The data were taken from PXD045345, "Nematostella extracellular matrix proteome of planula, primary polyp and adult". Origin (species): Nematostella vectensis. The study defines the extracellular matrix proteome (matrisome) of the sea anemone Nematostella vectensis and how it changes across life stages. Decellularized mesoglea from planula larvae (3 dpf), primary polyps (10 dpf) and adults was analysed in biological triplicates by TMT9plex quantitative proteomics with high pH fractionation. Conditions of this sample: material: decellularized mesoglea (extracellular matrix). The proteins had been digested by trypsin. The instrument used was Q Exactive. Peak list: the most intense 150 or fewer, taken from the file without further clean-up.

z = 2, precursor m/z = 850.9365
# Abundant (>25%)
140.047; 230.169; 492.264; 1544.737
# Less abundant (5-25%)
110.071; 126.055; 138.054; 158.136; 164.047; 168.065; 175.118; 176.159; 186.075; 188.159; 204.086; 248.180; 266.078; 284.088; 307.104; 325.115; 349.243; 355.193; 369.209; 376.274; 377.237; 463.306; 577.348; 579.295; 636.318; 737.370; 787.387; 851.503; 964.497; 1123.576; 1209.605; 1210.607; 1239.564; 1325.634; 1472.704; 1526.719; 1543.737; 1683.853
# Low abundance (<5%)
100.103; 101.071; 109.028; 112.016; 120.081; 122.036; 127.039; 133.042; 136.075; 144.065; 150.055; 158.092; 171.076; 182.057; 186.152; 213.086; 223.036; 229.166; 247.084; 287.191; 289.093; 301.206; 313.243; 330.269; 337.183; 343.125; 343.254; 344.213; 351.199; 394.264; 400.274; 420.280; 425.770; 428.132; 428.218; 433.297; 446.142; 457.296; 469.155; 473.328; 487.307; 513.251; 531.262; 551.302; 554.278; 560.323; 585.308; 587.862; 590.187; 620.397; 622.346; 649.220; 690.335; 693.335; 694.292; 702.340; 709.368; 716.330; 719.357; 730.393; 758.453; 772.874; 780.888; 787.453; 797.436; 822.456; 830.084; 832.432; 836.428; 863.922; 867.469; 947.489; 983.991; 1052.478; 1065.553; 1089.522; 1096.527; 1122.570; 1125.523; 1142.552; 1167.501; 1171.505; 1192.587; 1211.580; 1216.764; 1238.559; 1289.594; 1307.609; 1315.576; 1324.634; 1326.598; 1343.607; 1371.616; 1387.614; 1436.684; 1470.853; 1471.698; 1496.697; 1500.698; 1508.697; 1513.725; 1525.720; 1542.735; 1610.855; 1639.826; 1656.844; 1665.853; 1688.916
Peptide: (+229.16)-FDSGTLNC(+57.02)NSK(+229.16)
Posterior probability: 0.99
Other possibilities: none in contention
PTMs: a TMT 6/10/11-plex tag on the N-terminus, carbamidomethylation on C8 and a TMT 6/10/11-plex tag on K11 | From protein: ShKT domain-containing protein (NEMVEDRAFT_v1g196456, A7RFK7) | Residues: 99-109 | Organism: Nematostella vectensis | Neutral mass: 1699.858 Da
Interpreted peaks: 230.17 whole tag; 492.26 b2; 376.27 y1; 737.37 b5; 463.31 y2; 964.50 b7; 377.24 b1; 349.24 a1; 1209.61 y9; 577.35 y3; 636.32 b4; 579.30 b3; 709.37 a5; 133.04 C(cam) immonium; 1122.57 y8; 1324.63 y10; 1192.59 y9-NH3; 719.36 b5-H2O; 120.08 F immonium; 1238.56 b9; 551.30 a3; 560.32 y3-NH3; 832.43 b6-H2O; 1065.55 y7